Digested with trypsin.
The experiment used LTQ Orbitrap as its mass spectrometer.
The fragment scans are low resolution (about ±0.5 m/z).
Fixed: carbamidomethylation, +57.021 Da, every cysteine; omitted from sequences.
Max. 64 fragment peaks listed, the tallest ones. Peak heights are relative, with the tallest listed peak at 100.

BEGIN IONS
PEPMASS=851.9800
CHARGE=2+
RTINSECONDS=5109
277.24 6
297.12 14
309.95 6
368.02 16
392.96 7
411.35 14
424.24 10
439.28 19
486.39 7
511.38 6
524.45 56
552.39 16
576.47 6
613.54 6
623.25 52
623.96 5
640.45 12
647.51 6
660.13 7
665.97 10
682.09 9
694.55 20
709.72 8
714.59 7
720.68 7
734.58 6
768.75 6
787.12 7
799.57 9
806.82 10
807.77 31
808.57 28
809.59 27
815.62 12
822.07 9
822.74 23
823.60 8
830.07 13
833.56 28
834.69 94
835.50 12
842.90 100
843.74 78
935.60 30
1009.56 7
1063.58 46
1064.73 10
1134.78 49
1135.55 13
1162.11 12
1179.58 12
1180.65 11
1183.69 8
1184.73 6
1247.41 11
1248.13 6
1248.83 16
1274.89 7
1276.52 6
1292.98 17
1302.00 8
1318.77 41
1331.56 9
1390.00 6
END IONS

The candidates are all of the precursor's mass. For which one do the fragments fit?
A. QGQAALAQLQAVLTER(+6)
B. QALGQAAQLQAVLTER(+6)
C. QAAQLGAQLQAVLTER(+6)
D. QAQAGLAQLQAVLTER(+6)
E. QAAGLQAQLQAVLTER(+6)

A, namely QGQAALAQLQAVLTER(+6).

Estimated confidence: 99%
Matched peaks:
842.90	parent-H2O++
524.45	y4+
623.25	y5+
1134.78	y10+
1063.58	y9+
1318.77	y12+
935.60	y8+
822.74	y7+
694.55	y6+
439.28	b5-NH3+
1292.98	b13+
552.39	b6-NH3+
411.35	y3+
297.12	b3-NH3+
640.45	b7+
1179.58	b12+
1180.65	b12+ 13C
1064.73	y9+ 13C
1302.00	y12-NH3+
823.60	y7+ 13C
1009.56	b10+
1274.89	b13-H2O+
660.13	y12++
1390.00	y13+
768.75	b8+